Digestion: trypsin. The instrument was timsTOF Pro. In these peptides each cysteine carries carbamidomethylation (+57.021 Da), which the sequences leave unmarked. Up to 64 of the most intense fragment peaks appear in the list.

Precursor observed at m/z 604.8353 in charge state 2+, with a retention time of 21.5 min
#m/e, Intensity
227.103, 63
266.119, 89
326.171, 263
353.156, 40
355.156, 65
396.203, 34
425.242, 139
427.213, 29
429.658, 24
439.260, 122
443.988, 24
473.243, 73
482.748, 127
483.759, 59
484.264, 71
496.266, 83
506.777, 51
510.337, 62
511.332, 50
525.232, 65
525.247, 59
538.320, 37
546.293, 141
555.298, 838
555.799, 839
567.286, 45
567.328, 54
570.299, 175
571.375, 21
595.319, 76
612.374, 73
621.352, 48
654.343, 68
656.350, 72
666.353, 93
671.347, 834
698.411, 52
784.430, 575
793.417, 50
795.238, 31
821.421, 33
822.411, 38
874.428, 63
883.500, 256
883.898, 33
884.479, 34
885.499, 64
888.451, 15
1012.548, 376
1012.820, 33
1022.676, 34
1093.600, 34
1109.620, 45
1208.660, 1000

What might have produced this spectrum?
VPEVLTSGHAAK
Match confidence: very strong, 99%

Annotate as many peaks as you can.
parent+ 1208.66
y11++ isotope 555.80
y11++ 555.30
y7+ 671.35
y8+ 784.43
y10+ 1012.55
b3+ 326.17
y9+ 883.50
y6+ 570.30
y11-H2O++ 546.29
b4+ 425.24
b10++ 496.27
int(PE) 227.10
y10++ 506.78
b6-H2O+ 621.35
int(SGHA) 353.16
b5+ 538.32

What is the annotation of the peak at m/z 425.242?
m/z 425.242: b4+, the first 4 residues (VPEV), charge 1+.

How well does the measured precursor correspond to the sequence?
The expected m/z is 604.8353, making the error 0.0 ppm.

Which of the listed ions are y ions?
y6, y7, y8, y9, y10 and y11.